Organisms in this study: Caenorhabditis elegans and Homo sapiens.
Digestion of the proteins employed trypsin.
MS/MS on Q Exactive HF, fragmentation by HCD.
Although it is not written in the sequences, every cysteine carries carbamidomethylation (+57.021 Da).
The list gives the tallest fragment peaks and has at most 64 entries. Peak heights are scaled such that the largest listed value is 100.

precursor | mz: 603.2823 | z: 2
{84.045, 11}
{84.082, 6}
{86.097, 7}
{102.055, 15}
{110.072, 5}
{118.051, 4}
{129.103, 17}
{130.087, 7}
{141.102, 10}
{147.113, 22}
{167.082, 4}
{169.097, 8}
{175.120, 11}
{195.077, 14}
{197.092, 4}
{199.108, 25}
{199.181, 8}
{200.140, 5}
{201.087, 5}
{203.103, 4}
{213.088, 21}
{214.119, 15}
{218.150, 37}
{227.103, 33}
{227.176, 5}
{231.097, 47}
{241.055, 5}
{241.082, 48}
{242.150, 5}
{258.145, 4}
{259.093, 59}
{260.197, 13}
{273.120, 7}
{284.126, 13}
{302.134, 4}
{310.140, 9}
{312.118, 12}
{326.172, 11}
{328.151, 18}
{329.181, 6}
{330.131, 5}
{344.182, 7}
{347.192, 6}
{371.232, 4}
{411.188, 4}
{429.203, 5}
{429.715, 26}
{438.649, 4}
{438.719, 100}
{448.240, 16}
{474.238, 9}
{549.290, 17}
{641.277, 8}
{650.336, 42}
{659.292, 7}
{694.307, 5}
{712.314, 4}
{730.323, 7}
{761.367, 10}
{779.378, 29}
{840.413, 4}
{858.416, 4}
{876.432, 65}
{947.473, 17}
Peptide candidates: {"EEAPETTTEAK": 0.99}
PTMs: none | Chemical formula: C49H80N12O23 | Calculated mass: 1204.5459 Da | Mass error: +3.4 ppm | Intensity explained: 79% | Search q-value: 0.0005 | Source protein: RRM domain-containing protein (hrpr-1, Q9NLD1) | Protein positions: 11-21 | Precursor neutral mass: 1204.550 Da
Ion assignments:
  147.113 y1 +K
  218.150 y2 +A
  347.192 y3 +E
  448.240 y4 +T
  549.290 y5 +T
  650.336 y6 +T
  779.378 y7 +E
  876.432 y8 +P
  438.719 y8++
  947.473 y9 +A
  474.238 y9++
  259.093 b2 +EE
  330.131 b3 +A
  129.103 y1-H2O
  130.087 y1-NH3
  200.140 y2-H2O
  329.181 y3-H2O
  761.367 y7-H2O
  858.416 y8-H2O
  429.715 y8-H2O++
  241.082 b2-H2O
  312.118 b3-H2O
  102.055 a1
  231.097 a2
  302.134 a3
  141.102 int(AP-CO)
  169.097 int(AP)
  199.108 int(PE-CO)
  201.087 int(EA)
  203.103 int(TT)
  227.103 int(PE)
  310.140 int(PET-H2O)
  328.151 int(PET)
  659.292 int(PETTTE)
  84.045 imm E-H2O
  84.082 imm K-NH3